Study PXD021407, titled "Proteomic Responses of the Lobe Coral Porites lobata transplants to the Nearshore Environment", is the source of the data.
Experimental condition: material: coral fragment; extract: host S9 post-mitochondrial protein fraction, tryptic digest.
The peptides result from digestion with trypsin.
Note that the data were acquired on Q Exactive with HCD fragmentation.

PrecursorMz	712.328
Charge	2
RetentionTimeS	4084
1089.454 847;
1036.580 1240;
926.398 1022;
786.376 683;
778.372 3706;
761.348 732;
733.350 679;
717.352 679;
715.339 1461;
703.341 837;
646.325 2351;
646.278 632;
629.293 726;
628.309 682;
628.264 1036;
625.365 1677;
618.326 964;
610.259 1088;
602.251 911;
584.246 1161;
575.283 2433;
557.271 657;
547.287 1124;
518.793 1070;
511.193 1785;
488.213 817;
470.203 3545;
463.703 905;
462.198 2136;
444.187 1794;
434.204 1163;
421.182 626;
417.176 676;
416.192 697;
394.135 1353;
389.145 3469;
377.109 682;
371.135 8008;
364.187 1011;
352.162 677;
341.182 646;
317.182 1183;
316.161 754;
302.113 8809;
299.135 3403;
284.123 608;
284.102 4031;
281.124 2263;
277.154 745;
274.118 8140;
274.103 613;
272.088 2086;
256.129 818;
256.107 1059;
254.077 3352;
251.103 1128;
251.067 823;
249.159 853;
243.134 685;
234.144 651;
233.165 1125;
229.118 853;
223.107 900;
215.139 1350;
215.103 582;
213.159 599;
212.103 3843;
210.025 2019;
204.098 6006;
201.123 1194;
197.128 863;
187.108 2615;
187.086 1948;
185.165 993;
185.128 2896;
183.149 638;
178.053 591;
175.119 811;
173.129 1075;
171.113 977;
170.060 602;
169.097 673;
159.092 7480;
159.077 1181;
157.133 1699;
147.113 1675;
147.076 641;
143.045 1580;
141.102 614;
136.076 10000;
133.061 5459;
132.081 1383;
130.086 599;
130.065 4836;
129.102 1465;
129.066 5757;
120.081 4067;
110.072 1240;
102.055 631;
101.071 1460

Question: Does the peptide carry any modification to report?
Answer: No modifications to list.

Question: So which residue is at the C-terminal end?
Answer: G (glycine).

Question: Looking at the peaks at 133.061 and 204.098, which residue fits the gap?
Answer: The difference is 71.037, which corresponds to alanine (A), residue mass 71.037.

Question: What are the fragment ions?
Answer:
- internal AG-CO, 101.071
- internal AG, 129.066
- y2, 133.061
- imm Y, 136.076
- internal AP-CO, 141.102
- internal LA-CO, 157.133
- internal SA, 159.077
- imm W, 159.092
- internal AP, 169.097
- internal LA, 185.128
- internal SV, 187.108
- y3, 204.098
- internal PN, 212.103
- internal SY-CO, 223.107
- internal YL-CO, 249.159
- internal SY, 251.103
- internal SAP, 256.129
- a2, 274.118
- internal YL, 277.154
- internal PNS-H2O, 281.124
- b2-H2O, 284.102
- internal PNS, 299.135
- b2, 302.113
- y4, 317.182
- internal SYL, 364.187
- b3-H2O, 371.135
- b3, 389.145
- internal PNSY, 462.198
- b4-H2O, 470.203
- b4, 488.213
- internal PNSYL, 575.283
- b6, 646.278
- y8-NH3, 761.348
- y8, 778.372
- b9-H2O, 926.398
- b10-H2O, 1089.454

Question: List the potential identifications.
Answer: DWSVSAPNSYLAGG 99%

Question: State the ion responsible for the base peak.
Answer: It is imm Y at m/z 136.076: the immonium ion of tyrosine.

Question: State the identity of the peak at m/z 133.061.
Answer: The peak at m/z 133.061 is y2: the last 2 residues (GG), charge 1+.

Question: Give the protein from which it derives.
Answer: THD domain-containing protein (PLOB_00044059, A0ABN8SIK4), residues 58 to 71.